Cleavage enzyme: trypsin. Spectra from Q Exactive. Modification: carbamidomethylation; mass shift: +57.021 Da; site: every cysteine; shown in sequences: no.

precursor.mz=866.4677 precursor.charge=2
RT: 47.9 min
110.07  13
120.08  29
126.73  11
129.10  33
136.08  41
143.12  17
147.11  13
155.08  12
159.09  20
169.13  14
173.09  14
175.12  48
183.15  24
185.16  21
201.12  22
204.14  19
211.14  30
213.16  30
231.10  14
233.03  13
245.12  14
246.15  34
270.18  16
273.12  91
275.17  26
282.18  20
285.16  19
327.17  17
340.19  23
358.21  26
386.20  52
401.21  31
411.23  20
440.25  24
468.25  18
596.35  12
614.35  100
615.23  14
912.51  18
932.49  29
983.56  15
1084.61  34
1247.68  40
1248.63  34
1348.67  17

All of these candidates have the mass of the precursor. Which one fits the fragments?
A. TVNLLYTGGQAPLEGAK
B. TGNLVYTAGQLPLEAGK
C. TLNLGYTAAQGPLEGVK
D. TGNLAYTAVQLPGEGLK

B
Number of matched b and y ions: 4 for A, 10 for B, 1 for C and 3 for D.

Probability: 99%
Fragment annotation: y1-18 (129.10); imm Y (136.08); y1 (147.11); int(TA-18) (155.08); int(TA) (173.09); int(LP-28) (183.15); int(LV-28) (185.16); y2 (204.14); int(LP) (211.14); int(LV) (213.16); a3 (245.12); b3 (273.12); y3 (275.17); int(GNL) (285.16); int(PLE) (340.19); a4 (358.21); b4 (386.20); int(PLEA) (411.23); b5-17 (468.25); y6-18 (596.35); y6 (614.35); y9 (912.51); y10 (983.56); y11 (1084.61); y12 (1247.68)